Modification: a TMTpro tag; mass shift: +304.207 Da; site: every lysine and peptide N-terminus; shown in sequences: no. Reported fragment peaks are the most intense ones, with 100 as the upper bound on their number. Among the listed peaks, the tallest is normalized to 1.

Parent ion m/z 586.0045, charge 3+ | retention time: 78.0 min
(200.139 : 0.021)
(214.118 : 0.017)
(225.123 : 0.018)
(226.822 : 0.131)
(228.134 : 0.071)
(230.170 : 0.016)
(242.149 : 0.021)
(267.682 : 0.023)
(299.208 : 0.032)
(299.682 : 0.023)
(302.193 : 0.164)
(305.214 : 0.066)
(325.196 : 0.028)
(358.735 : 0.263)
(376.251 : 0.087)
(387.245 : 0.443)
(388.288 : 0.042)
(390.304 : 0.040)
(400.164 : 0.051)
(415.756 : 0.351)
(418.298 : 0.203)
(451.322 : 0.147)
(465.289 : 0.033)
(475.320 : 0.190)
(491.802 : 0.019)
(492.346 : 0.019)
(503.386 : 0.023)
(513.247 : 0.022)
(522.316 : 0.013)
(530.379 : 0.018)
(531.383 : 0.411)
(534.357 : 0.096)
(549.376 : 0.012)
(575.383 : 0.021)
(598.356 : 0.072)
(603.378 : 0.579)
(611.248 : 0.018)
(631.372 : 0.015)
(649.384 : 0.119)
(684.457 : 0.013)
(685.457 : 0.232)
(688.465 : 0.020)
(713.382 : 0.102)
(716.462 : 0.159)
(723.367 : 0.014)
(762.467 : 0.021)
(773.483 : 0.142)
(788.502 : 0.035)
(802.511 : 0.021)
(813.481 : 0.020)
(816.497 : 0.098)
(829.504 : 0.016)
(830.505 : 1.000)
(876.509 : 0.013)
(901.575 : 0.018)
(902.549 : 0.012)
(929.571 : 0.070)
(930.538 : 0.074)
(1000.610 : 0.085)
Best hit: ILPGMNLDM[+15.9949]K
Certainty: confident
Mods: oxidation on M9
Elemental formula: C65[13C]14H136N14[15N]4O21S2
Theoretical neutral mass: 1754.9920 Da
Bond coverage: 8 of 9
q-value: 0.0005
Protein: Succinylglutamic semialdehyde dehydrogenase (astD, Q6MRF6)
Taxon: Bdellovibrio bacteriovorus
Precursor neutral mass: 1754.992 Da
Explained peaks:
b2+	531.383
b4+	685.457
b1+	418.298
y1+	451.322
y3-CH4SO+	649.384
y3+	713.382
b5+	816.497
y2-CH4SO+	534.357
b6+	930.538
y2+	598.356
whole tag	305.214
int(PGMN)	400.164
a1+	390.304
a5+	788.502
y2++	299.682
y2-CH4SO++	267.682
a2+	503.386
int(PGMNL)	513.247
y4-CH4SO+	762.467
y5-CH4SO+	876.509
a6+	902.549

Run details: The analysed material came from Bdellovibrio bacteriovorus HD100. Recorded for this sample: strain: HD100 and K-12 MG1655; material: cell pellet; genotype: wild type; medium: Ca/HEPES buffer. The peptides result from digestion with trypsin. Spectrometer: Orbitrap Fusion Lumos.